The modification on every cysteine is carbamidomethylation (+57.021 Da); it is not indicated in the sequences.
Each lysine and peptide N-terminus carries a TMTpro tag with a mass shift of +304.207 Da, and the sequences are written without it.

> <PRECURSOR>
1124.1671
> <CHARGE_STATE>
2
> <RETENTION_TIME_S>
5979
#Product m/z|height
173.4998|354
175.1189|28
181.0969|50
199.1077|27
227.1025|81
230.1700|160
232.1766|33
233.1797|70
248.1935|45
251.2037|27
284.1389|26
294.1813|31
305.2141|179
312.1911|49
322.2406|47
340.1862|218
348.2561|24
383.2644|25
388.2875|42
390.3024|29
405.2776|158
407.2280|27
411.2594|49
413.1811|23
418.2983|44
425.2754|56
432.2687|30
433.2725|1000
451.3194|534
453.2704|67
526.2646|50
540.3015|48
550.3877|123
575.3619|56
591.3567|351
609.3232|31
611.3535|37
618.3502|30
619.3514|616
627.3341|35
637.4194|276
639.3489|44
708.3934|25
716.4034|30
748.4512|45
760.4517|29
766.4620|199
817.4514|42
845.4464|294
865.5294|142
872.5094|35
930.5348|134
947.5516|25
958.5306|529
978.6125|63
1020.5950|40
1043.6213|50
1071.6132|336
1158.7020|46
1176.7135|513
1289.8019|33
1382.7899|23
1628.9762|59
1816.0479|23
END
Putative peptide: QWPELIPTLVESVK, probability 0.99
Molecular formula: C93[13C]14H173N19[15N]4O28 | Calculated monoisotopic mass: 2246.3172 Da | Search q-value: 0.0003 | Order taken from the database: P7-T8
Peak assignments: 451.3194: y1 | 550.3877: y2 | 637.4194: y3 | 766.4620: y4 | 865.5294: y5 | 978.6125: y6 | 1176.7135: y8 | 1289.8019: y9 | 1628.9762: y12 | 433.2725: b1 | 619.3514: b2 | 716.4034: b3 | 845.4464: b4 | 958.5306: b5 | 1071.6132: b6 | 1382.7899: b9 | 748.4512: y4-H2O | 1158.7020: y8-H2O | 405.2776: a1 | 591.3567: a2 | 817.4514: a4 | 930.5348: a5 | 1043.6213: a6 | 181.0969: PT-H2O internal | 199.1077: PT internal | 227.1025: PE internal | 284.1389: WP internal | 294.1813: IPT-H2O internal | 312.1911: IPT internal | 340.1862: PEL internal | 411.2594: PTLV internal | 413.1811: WPE internal | 425.2754: LIPT internal | 453.2704: PELI internal | 526.2646: WPEL internal | 540.3015: PTLVE internal | 627.3341: PTLVES internal | 305.2141: whole tag

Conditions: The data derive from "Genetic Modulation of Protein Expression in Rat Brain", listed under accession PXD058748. The sample material stems from Rattus norvegicus. Proteins were proteolysed with trypsin. Tandem mass spectra were obtained on Orbitrap Fusion by means of HCD fragmentation.